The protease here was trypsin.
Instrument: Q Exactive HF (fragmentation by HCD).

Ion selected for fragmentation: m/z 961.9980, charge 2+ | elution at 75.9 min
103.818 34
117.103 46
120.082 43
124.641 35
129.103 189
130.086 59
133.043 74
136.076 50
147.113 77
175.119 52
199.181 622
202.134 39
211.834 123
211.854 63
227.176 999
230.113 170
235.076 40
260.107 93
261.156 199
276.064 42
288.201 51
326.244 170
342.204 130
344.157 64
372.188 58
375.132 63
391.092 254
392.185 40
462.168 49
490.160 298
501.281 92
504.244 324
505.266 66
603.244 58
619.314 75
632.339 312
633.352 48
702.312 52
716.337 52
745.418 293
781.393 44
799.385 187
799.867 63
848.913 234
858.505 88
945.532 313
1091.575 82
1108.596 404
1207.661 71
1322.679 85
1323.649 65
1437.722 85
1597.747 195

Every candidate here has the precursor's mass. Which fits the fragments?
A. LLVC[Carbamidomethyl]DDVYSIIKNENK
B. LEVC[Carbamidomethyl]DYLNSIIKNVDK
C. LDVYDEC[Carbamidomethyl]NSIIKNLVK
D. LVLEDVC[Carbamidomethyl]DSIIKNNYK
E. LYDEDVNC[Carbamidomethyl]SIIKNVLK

A (LLVC[Carbamidomethyl]DDVYSIIKNENK).

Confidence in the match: very strong
Annotation:
y1-18 129.103
y1-17 130.086
imm. C(cam) 133.043
imm. Y 136.076
y1 147.113
a2 199.181
b2 227.176
int VC[Carbamidomethyl] 260.107
y2 261.156
int C[Carbamidomethyl]D 276.064
b3 326.244
y3-18 372.188
int VC[Carbamidomethyl]D 375.132
int C[Carbamidomethyl]DD 391.092
int VC[Carbamidomethyl]DD 490.160
y4 504.244
y5 632.339
b6 716.337
y6 745.418
y13^2 799.385
y14^2 848.913
y7 858.505
y8 945.532
y9-17 1091.575
y9 1108.596
y10 1207.661
y11 1322.679
y12 1437.722
y13 1597.747